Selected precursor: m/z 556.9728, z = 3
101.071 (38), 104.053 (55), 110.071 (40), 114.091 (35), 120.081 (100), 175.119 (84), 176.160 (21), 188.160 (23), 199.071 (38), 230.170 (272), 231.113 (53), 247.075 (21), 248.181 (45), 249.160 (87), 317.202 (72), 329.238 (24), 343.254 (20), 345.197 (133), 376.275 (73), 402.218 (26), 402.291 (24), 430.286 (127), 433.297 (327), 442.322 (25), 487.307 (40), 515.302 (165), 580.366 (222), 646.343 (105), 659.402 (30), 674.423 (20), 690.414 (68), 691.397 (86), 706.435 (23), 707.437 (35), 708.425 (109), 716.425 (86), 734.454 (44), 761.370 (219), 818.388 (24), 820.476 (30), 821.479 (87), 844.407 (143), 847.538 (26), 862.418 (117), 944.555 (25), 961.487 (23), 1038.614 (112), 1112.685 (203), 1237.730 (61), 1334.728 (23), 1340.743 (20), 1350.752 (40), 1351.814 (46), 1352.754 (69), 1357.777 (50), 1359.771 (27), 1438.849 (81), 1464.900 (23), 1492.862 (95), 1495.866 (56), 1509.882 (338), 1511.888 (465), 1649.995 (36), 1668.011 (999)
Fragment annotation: 376.275 [y1 +K[TMT6plex]]; 433.297 [y2 +G]; 580.366 [y3 +F]; 708.425 [y4 +Q]; 345.197 [b1 +[TMT6plex]-N[Deamidated]]; 402.218 [b2 +G]; 515.302 [b3 +I]; 646.343 [b4 +M]; 761.370 [b5 +D]; 862.418 [b6 +T]; 961.487 [b7 +V]; 690.414 [y4-18]; 691.397 [y4-17]; 844.407 [b6-18]; 317.202 [a1]; 487.307 [a3]; 101.071 [Imm-Q]; 104.053 [Imm-M]; 120.081 [Imm-F]; 230.170 [whole tag]
Ranking:
1. [TMT6plex]-N[Deamidated]GIMDTVQFGK[TMT6plex] (confident, 99%)
Formula: C68[13C]8H123N15[15N]2O22S; Calculated monoisotopic mass: 1667.8958 Da; Bonds covered: 10 of 10; Protein match: MICOS complex subunit MIC27 (APOOL, Q6UXV4); Protein positions: 88-98; Organism: Homo sapiens

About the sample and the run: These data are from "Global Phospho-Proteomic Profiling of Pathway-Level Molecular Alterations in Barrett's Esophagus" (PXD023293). The sample was obtained from Homo sapiens. Experimental condition: material: esophageal biopsy; multiplexed: Barrett's esophagus, paired adjacent normal and non-Barrett's control biopsies. Digestion of the proteins employed trypsin. The experiment used Q Exactive HF-X as its mass spectrometer. The software merged each recognised isotope cluster into one peak at charge 1.